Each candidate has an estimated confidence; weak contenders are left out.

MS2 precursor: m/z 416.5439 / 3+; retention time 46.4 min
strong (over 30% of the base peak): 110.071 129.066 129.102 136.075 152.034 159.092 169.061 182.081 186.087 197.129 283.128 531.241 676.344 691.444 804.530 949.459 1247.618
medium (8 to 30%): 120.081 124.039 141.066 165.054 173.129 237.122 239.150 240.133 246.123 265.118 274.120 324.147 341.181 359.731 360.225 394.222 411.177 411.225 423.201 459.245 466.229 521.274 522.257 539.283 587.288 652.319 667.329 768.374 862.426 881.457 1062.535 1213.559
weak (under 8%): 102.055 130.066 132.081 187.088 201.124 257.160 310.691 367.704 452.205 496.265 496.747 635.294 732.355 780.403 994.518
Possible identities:
* GQLSWHQKTY (prob. 0.99)
Molecular formula: C57H82N16O16
Theoretical neutral mass: 1246.6095 Da
Mass error: +0.3 ppm
Explained intensity: 62%
Bonds covered: 8 of 9
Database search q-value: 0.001
Fragment matches: 182.081: y1, 283.128: y2, 411.225: y3, 539.283: y4, 676.344: y5, 862.426: y6, 949.459: y7, 1062.535: y8, 186.087: b2, 265.118: y2-18, 521.274: y4-18, 522.257: y4-17, 423.201: y6-17^2, 466.229: y7-18^2, 587.288: y9-17^2, 169.061: b2-17, 1247.618: p, 173.129: int. LS-28, 201.124: int. LS, 246.123: int. SW-28, 257.160: int. QK, 274.120: int. SW, 324.147: int. WH, 394.222: int. HQK, 411.177: int. SWH, 452.205: int. WHQ, 110.071: imm(H), 136.075: imm(Y), 159.092: imm(W)

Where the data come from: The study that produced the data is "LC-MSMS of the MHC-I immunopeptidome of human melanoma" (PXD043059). Organism: Homo sapiens. Sample conditions: extract: MHC class I immunoprecipitated peptides. Was there a digestion step? No, the peptides were measured without protease treatment. Spectra were acquired on orbitrap.